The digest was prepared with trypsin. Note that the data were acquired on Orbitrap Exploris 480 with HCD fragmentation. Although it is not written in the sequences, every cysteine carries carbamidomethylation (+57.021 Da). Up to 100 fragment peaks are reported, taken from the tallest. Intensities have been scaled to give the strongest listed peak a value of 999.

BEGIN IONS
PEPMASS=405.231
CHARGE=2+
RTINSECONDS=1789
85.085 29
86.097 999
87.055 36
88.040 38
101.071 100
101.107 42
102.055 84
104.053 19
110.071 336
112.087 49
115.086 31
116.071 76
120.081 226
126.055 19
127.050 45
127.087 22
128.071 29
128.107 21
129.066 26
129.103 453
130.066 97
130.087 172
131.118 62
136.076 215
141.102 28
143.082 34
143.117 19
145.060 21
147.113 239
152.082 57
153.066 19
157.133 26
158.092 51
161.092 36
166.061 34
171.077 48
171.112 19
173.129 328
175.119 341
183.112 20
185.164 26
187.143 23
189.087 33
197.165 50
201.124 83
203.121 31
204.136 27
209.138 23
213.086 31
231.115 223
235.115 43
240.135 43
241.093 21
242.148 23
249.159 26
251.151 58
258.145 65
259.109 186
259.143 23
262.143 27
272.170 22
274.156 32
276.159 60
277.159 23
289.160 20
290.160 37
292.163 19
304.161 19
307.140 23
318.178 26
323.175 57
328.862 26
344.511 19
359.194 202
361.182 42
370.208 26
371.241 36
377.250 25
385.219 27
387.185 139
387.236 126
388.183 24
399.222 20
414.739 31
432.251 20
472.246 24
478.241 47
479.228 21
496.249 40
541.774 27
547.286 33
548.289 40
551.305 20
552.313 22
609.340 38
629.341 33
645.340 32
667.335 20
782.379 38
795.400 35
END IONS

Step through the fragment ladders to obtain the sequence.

Since the precursor at m/z 405.231 has charge 2+, its neutral mass is 808.447 Da.

y ions, from the C-terminus, starting at water plus a proton (19.018):
y1 147.113: +128.095 = K
y2 262.143: +115.030 = D
y3 359.194: +97.051 = P
y4 496.249: +137.055 = H
y5 609.340: +113.091 = L/I
The gap from the last y ion to the whole peptide (MH+) is 200.11, which corresponds to a mass that would fit L/I + S, or T + V

So far the sequence reads [gap 200.11]LHPDK, with masses in place of the unread parts. I and L are not distinguished.

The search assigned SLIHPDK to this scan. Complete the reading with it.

Gap 200.11 -> SL (200.116)
Calculated mass 808.444 Da; observed 808.447 Da.

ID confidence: 0.98
Matched peaks: imm L/I (86.097), imm D (88.040), imm K (101.107), imm H (110.071), y1-H2O+ (129.103), y1-NH3+ (130.087), y1+ (147.113), a2+ (173.129), b2-H2O+ (183.112), b2+ (201.124), y2+ (262.143), b6-H2O++ (323.175), y3+ (359.194), y4-H2O+ (478.241), y4-NH3+ (479.228), y4+ (496.249), y5+ (609.340), b6-H2O+ (645.340)